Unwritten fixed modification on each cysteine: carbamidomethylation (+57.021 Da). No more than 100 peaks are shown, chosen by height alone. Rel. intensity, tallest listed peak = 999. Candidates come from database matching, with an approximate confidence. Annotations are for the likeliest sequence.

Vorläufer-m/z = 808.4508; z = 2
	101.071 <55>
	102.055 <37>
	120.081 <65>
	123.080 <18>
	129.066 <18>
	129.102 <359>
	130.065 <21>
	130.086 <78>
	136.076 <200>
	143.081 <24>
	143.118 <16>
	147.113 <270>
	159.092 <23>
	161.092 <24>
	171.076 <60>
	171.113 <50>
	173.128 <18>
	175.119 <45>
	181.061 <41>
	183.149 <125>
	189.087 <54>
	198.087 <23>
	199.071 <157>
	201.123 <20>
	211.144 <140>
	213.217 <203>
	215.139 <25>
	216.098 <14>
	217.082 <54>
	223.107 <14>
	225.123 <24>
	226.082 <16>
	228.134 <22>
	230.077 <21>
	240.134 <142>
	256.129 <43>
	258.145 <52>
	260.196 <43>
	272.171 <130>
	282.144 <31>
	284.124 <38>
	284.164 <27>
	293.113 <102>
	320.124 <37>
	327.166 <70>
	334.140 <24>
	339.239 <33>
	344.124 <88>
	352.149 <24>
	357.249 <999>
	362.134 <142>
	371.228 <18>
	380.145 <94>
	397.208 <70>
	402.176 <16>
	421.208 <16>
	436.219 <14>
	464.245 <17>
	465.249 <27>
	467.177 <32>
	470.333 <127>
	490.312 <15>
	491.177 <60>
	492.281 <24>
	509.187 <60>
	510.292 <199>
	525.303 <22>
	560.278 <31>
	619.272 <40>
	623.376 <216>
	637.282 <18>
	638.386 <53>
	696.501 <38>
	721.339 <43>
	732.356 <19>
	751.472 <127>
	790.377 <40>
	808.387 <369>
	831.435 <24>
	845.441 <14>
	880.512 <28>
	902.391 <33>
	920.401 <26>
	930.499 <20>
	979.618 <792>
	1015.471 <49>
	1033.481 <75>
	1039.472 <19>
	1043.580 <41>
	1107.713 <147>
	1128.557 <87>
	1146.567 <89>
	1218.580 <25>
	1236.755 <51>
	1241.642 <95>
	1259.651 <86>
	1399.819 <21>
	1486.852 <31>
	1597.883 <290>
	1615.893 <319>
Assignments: 102.055 a1 | 129.102 y1-H2O | 130.086 y1-NH3 | 136.076 imm. Y | 147.113 y1 | 183.149 int. IP-CO | 189.087 a2 | 199.071 b2-H2O | 211.144 int. IP | 217.082 b2 | 240.134 int. EK-H2O | 258.145 int. EK | 260.196 y2 | 284.124 int. PAD | 293.113 int. YE | 339.239 y3-H2O | 352.149 a3 | 357.249 y3 | 362.134 b3-H2O | 380.145 b3 | 397.208 int. PADL | 421.208 int. YEK | 470.333 y4 | 490.312 y9^2 | 491.177 b4-H2O | 509.187 b4 | 510.292 int. PADLI | 619.272 b5-H2O | 623.376 int. PADLII | 637.282 b5 | 696.501 y6 | 902.391 b8-H2O | 920.401 b8 | 979.618 y9 | 1015.471 b9-H2O | 1033.481 b9 | 1107.713 y10 | 1128.557 b10-H2O | 1146.567 b10 | 1236.755 y11 | 1241.642 b11-H2O | 1259.651 b11 | 1399.819 y12 | 1486.852 y13 | 1615.893 prec
Potential peptides: {"[Acetyl]-SSYEKPADLIIPIK": 0.85, "another sequence or form": 0.15}
PTMs: acetylation on the N-terminus | Precursor mass error: +0.1 ppm | Cleavages seen: 11 of 13 | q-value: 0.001 | Protein match: Peptide-N4-(N-acetyl-beta- glucosaminyl)asparagine amidase A-like (LOC104220039, A0A1U7W3D8) | Protein positions: 194-207 | Observed mass: 1614.887 Da

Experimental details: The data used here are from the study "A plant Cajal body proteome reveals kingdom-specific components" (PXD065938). Source organism: Nicotiana benthamiana. The sample: material: leaf; extract: streptavidin-enriched biotinylated proteins; treatment: biotin labelling; method: Q Exactive HF, top7; pooled peak list. Digestion protease: trypsin. The software merged each recognised isotope cluster into one peak at charge 1.